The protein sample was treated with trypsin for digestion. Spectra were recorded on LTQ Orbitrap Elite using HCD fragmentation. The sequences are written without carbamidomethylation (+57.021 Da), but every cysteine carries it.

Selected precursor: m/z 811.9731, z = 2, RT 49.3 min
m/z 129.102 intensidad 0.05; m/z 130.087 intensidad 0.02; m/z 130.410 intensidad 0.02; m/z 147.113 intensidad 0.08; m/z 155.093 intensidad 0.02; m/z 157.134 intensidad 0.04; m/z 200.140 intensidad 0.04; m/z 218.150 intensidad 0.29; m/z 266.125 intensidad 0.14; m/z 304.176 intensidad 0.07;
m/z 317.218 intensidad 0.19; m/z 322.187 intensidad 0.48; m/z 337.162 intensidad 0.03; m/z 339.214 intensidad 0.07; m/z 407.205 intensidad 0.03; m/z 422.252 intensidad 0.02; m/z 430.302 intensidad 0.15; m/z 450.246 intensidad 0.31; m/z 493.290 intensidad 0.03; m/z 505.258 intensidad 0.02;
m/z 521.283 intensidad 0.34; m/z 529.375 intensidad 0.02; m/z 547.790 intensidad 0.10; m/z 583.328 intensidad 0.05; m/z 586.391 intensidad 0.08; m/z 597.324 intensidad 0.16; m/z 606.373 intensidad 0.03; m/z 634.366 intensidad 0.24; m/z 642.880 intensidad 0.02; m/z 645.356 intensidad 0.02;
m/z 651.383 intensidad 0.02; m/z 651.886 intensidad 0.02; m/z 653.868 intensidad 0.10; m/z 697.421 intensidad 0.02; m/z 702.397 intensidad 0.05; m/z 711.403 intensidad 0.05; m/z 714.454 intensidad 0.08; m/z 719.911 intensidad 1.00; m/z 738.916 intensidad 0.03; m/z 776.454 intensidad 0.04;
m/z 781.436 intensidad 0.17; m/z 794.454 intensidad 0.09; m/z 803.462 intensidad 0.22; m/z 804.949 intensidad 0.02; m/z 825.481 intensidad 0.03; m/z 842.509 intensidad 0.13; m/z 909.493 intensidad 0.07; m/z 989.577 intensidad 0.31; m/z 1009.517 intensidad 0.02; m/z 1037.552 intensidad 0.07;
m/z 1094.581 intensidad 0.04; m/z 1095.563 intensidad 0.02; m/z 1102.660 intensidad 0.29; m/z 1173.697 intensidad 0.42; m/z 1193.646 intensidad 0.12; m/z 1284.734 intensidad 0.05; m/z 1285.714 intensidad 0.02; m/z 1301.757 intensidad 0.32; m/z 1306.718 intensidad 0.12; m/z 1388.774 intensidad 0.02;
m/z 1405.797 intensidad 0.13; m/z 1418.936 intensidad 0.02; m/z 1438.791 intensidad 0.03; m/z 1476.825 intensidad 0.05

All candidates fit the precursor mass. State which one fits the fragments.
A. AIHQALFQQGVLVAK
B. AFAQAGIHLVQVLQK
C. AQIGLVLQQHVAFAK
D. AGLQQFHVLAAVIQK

A (AIHQALFQQGVLVAK).

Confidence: 99%
Ions assigned:
- y1-H2O, 129.102
- y1-NH3, 130.087
- y1, 147.113
- a2, 157.134
- y2-H2O, 200.140
- y2, 218.150
- HQ internal, 266.125
- b3-H2O, 304.176
- y3, 317.218
- b3, 322.187
- HQA internal, 337.162
- a4, 422.252
- y4, 430.302
- b4, 450.246
- a5, 493.290
- b5, 521.283
- y5, 529.375
- b10²⁺, 547.790
- y6, 586.391
- b11²⁺, 597.324
- a6, 606.373
- b6, 634.366
- b12-NH3²⁺, 645.356
- y12²⁺, 651.383
- y12²⁺+i, 651.886
- b12²⁺, 653.868
- y7-NH3, 697.421
- y13-NH3²⁺, 711.403
- y7, 714.454
- y13²⁺, 719.911
- b14²⁺, 738.916
- y14²⁺, 776.454
- b7, 781.436
- p-NH3²⁺, 803.462
- y8-NH3, 825.481
- y8, 842.509
- b8, 909.493
- y9, 989.577
- b9, 1037.552
- b10, 1094.581
- y10, 1102.660
- y11, 1173.697
- b11, 1193.646
- y12-NH3, 1284.734
- y12, 1301.757
- b12, 1306.718
- b13-NH3, 1388.774
- b13, 1405.797
- b14, 1476.825